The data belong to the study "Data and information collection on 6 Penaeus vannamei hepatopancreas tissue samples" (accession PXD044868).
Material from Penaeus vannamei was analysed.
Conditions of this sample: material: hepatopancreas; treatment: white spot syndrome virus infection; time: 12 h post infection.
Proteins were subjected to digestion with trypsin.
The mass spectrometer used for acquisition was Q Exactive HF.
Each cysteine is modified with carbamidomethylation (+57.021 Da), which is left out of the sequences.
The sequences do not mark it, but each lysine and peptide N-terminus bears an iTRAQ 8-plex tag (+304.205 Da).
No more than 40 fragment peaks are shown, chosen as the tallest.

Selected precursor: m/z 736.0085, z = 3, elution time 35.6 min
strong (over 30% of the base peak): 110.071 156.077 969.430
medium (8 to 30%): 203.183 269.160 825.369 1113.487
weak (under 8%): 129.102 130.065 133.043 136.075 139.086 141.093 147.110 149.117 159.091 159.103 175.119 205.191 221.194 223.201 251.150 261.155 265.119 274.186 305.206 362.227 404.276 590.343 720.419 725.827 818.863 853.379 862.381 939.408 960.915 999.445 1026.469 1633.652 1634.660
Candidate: GCTSDNPEREWSVDIH
Conf.: almost certain, 99%
Mods: only the fixed ones; Theoretical neutral mass: 2205.0063 Da; Backbone bonds with an ion: 8 of 15; Protein match: Sphingomyelin phosphodiesterase (C7M84_010763, A0A423T323); Species: Penaeus vannamei; Neutral mass: 2205.004 Da; Specificity: one end was not made by the enzyme
Interpreted peaks: 156.077 = y1, 110.071 = immonium H, 969.430 = b14²⁺, 269.160 = y2, 825.369 = b5, 251.150 = y2-H2O, 939.408 = b6, 725.827 = b10²⁺, 362.227 = b1, 862.381 = b12²⁺, 159.091 = immonium W, 960.915 = b14-NH3²⁺, 853.379 = b12-H2O²⁺, 818.863 = b11²⁺, 133.043 = immonium C(cam)